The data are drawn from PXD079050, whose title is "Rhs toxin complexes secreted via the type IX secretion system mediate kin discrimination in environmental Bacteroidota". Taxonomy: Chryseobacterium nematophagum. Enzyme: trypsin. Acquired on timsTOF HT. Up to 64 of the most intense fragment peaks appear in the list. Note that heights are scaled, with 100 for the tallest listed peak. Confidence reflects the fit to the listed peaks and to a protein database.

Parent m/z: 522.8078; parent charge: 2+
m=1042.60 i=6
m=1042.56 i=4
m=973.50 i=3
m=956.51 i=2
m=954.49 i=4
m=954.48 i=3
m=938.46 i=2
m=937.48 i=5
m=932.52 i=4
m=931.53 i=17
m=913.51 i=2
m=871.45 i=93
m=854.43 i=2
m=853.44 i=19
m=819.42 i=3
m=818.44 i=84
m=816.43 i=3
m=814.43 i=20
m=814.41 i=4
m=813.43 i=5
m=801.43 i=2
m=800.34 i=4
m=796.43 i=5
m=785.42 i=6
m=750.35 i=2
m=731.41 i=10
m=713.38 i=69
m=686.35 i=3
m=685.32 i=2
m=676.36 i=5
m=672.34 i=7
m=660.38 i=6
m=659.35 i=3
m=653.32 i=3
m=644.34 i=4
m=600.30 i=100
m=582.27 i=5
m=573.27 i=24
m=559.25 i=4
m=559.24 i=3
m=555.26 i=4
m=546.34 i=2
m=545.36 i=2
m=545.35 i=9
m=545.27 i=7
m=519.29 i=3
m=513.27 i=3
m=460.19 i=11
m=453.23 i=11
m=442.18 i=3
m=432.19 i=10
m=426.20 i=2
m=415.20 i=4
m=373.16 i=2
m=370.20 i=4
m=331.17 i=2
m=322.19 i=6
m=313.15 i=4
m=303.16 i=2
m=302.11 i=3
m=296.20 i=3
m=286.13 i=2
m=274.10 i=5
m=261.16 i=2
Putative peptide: ILSADWIVK
Est. probability: 99%
Mods: none | Theoretical neutral mass: 1043.6015 Da | Precursor mass error: -0.5 ppm | Explained intensity: 23% | Backbone bonds with an ion: 6 of 8 | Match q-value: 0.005 | Species: Chryseobacterium nematophagum | Neutral mass: 1043.601 Da | Residues the ladder does not order: I7-K9
Annotated peaks:
m=1042.60 i=6 unknown
m=1042.56 i=4 unknown
m=973.50 i=3 unknown
m=956.51 i=2 unknown
m=954.49 i=4 unknown
m=954.48 i=3 unknown
m=938.46 i=2 unknown
m=937.48 i=5 unknown
m=932.52 i=4 unknown
m=931.53 i=17 y8
m=913.51 i=2 unknown
m=871.45 i=93 unknown
m=854.43 i=2 unknown
m=853.44 i=19 unknown
m=819.42 i=3 unknown
m=818.44 i=84 y7
m=816.43 i=3 unknown
m=814.43 i=20 unknown
m=814.41 i=4 unknown
m=813.43 i=5 unknown
m=801.43 i=2 unknown
m=800.34 i=4 unknown
m=796.43 i=5 unknown
m=785.42 i=6 unknown
m=750.35 i=2 unknown
m=731.41 i=10 y6
m=713.38 i=69 unknown
m=686.35 i=3 b6
m=685.32 i=2 unknown
m=676.36 i=5 unknown
m=672.34 i=7 unknown
m=660.38 i=6 y5
m=659.35 i=3 unknown
m=653.32 i=3 unknown
m=644.34 i=4 unknown
m=600.30 i=100 unknown
m=582.27 i=5 unknown
m=573.27 i=24 unknown
m=559.25 i=4 unknown
m=559.24 i=3 unknown
m=555.26 i=4 unknown
m=546.34 i=2 unknown
m=545.36 i=2 unknown
m=545.35 i=9 y4
m=545.27 i=7 unknown
m=519.29 i=3 unknown
m=513.27 i=3 unknown
m=460.19 i=11 int(SADW)
m=453.23 i=11 unknown
m=442.18 i=3 unknown
m=432.19 i=10 unknown
m=426.20 i=2 unknown
m=415.20 i=4 int(DWI)
m=373.16 i=2 unknown
m=370.20 i=4 unknown
m=331.17 i=2 unknown
m=322.19 i=6 unknown
m=313.15 i=4 unknown
m=303.16 i=2 unknown
m=302.11 i=3 unknown
m=296.20 i=3 b3-H2O
m=286.13 i=2 unknown
m=274.10 i=5 int(SAD)
m=261.16 i=2 unknown